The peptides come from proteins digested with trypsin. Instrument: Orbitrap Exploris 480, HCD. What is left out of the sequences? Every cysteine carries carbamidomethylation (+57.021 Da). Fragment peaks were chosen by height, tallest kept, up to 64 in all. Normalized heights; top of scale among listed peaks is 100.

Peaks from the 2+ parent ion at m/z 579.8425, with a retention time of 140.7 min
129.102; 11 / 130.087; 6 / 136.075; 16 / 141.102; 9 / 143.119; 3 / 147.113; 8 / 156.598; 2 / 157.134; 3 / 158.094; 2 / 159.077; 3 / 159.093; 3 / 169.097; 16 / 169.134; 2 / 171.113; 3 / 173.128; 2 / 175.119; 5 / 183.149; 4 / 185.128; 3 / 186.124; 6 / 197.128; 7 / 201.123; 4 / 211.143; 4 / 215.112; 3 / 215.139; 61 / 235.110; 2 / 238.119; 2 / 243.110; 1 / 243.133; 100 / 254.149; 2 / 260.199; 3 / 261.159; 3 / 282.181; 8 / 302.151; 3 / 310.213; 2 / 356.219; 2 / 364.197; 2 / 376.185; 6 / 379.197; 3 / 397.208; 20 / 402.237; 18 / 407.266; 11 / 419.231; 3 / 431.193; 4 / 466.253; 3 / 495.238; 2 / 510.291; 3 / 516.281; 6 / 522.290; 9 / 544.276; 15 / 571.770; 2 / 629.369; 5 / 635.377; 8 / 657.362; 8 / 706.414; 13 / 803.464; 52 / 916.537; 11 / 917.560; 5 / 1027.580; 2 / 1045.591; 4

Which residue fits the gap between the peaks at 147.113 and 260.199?
The gap equals 113.086 and corresponds to leucine or isoleucine (L/I), which has a residue mass of 113.084.

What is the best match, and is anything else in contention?
IELPALDFLK [0.99]

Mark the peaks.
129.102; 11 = y1-H2O+ / 130.087; 6 = y1-NH3+ / 136.075; 16 = unknown / 141.102; 9 = int. PA-CO / 143.119; 3 = unknown / 147.113; 8 = y1+ / 156.598; 2 = unknown / 157.134; 3 = int. AL-CO / 158.094; 2 = unknown / 159.077; 3 = unknown / 159.093; 3 = unknown / 169.097; 16 = int. PA / 169.134; 2 = unknown / 171.113; 3 = unknown / 173.128; 2 = unknown / 175.119; 5 = unknown / 183.149; 4 = int. LP-CO / 185.128; 3 = int. AL / 186.124; 6 = unknown / 197.128; 7 = unknown / 201.123; 4 = unknown / 211.143; 4 = int. LP / 215.112; 3 = unknown / 215.139; 61 = a2+ / 235.110; 2 = unknown / 238.119; 2 = unknown / 243.110; 1 = unknown / 243.133; 100 = b2+ / 254.149; 2 = unknown / 260.199; 3 = y2+ / 261.159; 3 = int. FL / 282.181; 8 = int. LPA / 302.151; 3 = unknown / 310.213; 2 = unknown / 356.219; 2 = b3+ / 364.197; 2 = unknown / 376.185; 6 = int. LDF / 379.197; 3 = unknown / 397.208; 20 = int. PALD / 402.237; 18 = y7++ / 407.266; 11 = y3+ / 419.231; 3 = unknown / 431.193; 4 = unknown / 466.253; 3 = unknown / 495.238; 2 = unknown / 510.291; 3 = unknown / 516.281; 6 = unknown / 522.290; 9 = y4+ / 544.276; 15 = int. PALDF / 571.770; 2 = unknown / 629.369; 5 = unknown / 635.377; 8 = y5+ / 657.362; 8 = int. PALDFL / 706.414; 13 = y6+ / 803.464; 52 = y7+ / 916.537; 11 = unknown / 917.560; 5 = unknown / 1027.580; 2 = y9-H2O+ / 1045.591; 4 = y9+

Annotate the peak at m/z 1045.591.
m/z: 1045.591 | Ion: y9+ | Description: the last 9 residues (ELPALDFLK), charge 1+

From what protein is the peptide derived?
Alcohol dehydrogenase, zinc-containing (Rmet_0545, Q1LQZ5), residues 286 to 295.